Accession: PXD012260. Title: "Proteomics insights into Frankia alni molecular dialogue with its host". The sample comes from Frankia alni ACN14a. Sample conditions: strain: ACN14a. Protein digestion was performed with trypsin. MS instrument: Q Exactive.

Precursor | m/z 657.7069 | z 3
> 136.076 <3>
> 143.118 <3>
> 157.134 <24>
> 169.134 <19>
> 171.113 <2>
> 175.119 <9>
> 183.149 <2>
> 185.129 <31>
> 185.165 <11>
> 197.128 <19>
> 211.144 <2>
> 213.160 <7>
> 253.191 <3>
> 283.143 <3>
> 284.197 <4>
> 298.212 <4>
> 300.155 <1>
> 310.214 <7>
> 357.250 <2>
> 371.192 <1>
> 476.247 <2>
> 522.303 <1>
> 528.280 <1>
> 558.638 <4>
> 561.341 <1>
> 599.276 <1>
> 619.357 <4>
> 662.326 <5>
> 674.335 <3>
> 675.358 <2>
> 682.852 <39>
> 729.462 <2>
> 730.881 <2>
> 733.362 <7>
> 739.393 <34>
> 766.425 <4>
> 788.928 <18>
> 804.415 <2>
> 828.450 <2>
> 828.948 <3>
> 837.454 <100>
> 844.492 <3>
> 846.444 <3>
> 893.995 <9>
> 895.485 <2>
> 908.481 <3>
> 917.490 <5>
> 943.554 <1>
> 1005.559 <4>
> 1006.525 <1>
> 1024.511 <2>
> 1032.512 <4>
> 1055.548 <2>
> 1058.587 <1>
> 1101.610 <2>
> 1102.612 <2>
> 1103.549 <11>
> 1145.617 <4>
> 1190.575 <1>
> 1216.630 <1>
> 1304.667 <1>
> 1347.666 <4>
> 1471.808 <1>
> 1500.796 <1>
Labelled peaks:
y14²⁺ 837.45
y11²⁺ 682.85
y12²⁺ 739.39
b2 185.13
a2 157.13
int(PV) 197.13
int(PV-CO) 169.13
y13²⁺ 788.93
int(VL-CO) 185.17
y1 175.12
y15²⁺ 894.00
int(VL) 213.16
int(LPV) 310.21
y14³⁺ 558.64
y5 619.36
y11-NH3 1347.67
b3 298.21
y6 766.43
y14-NH3²⁺ 828.95
y11-NH3²⁺ 674.34
imm(Y) 136.08
int(LP) 211.14
y12-NH3²⁺ 730.88
y14-H2O²⁺ 828.45
y8 1024.51
int(LP-CO) 183.15
y4 522.30
int(PSREE) 599.28
Top candidate: ALLPVLPSREEFPYAIR [0.99]
Theoretical neutral mass: 1970.0989 Da
Bonds covered: 10 of 16
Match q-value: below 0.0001
From protein: Polyribonucleotide nucleotidyltransferase (pnp, Q0RDT1)
Protein positions: 434-450
Probably mixed in: AVSDVDSLIAAVR, charge 2, m/z 658.36; its peaks: b2 171.11, y7 729.46, y8 844.49, y9 943.55, y10 1058.59, y11 1145.62